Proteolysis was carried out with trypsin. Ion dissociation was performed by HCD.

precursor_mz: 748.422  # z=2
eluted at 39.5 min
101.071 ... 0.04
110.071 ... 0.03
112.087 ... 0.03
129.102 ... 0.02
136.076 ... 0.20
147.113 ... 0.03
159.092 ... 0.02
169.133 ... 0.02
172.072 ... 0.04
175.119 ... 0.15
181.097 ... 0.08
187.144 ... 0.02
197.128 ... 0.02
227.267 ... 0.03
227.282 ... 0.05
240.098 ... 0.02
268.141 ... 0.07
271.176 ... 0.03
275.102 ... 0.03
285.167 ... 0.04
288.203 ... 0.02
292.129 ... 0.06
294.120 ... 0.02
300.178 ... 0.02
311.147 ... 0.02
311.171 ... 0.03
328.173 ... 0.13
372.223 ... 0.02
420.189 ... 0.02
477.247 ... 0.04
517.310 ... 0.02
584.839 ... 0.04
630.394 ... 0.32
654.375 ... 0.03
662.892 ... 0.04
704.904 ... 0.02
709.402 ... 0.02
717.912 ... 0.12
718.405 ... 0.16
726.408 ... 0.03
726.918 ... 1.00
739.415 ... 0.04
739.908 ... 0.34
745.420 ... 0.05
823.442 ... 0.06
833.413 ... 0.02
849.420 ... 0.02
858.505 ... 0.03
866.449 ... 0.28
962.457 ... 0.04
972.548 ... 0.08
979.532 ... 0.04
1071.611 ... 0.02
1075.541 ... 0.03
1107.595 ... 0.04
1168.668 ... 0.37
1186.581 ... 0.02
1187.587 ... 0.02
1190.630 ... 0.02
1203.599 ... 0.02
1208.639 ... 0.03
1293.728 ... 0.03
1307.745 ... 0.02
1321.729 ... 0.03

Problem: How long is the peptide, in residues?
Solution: 12 residues.

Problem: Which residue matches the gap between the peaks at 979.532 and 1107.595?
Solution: Gap: 128.063 | Match: glutamine (Q) | Residue mass: 128.059

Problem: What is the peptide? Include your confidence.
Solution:
- (+43.01)-QRPVNLDLQTIR (90%)

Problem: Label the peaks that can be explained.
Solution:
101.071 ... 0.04 Imm-Q
110.071 ... 0.03 unknown
112.087 ... 0.03 Imm-R-NH3
129.102 ... 0.02 unknown
136.076 ... 0.20 unknown
147.113 ... 0.03 unknown
159.092 ... 0.02 unknown
169.133 ... 0.02 int(PV-CO)
172.072 ... 0.04 b1
175.119 ... 0.15 y1
181.097 ... 0.08 unknown
187.144 ... 0.02 unknown
197.128 ... 0.02 int(PV)
227.267 ... 0.03 unknown
227.282 ... 0.05 unknown
240.098 ... 0.02 unknown
268.141 ... 0.07 unknown
271.176 ... 0.03 y2-NH3
275.102 ... 0.03 unknown
285.167 ... 0.04 unknown
288.203 ... 0.02 y2
292.129 ... 0.06 unknown
294.120 ... 0.02 unknown
300.178 ... 0.02 a2
311.147 ... 0.02 b2-NH3
311.171 ... 0.03 int(PVN)
328.173 ... 0.13 b2
372.223 ... 0.02 y3-NH3
420.189 ... 0.02 unknown
477.247 ... 0.04 unknown
517.310 ... 0.02 y4
584.839 ... 0.04 y10++
630.394 ... 0.32 y5
654.375 ... 0.03 y11-NH3++
662.892 ... 0.04 y11++
704.904 ... 0.02 unknown
709.402 ... 0.02 unknown
717.912 ... 0.12 unknown
718.405 ... 0.16 unknown
726.408 ... 0.03 unknown
726.918 ... 1.00 unknown
739.415 ... 0.04 precursor-H2O++
739.908 ... 0.34 precursor-NH3++
745.420 ... 0.05 y6
823.442 ... 0.06 unknown
833.413 ... 0.02 unknown
849.420 ... 0.02 b7-NH3
858.505 ... 0.03 y7
866.449 ... 0.28 b7
962.457 ... 0.04 unknown
972.548 ... 0.08 y8
979.532 ... 0.04 b8
1071.611 ... 0.02 y9
1075.541 ... 0.03 unknown
1107.595 ... 0.04 b9
1168.668 ... 0.37 y10
1186.581 ... 0.02 unknown
1187.587 ... 0.02 unknown
1190.630 ... 0.02 b10-H2O
1203.599 ... 0.02 unknown
1208.639 ... 0.03 b10
1293.728 ... 0.03 a11
1307.745 ... 0.02 y11-NH3
1321.729 ... 0.03 b11

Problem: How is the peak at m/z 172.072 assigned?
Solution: The ion b1 accounts for m/z 172.072: the first residue (Q), charge 1+.

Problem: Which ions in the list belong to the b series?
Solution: b1, b2, b7, b8, b9, b10 and b11.

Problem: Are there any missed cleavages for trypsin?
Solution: No missed sites.

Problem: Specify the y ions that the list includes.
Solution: y1, y2, y4, y5, y6, y7, y8, y9, y10 and y11.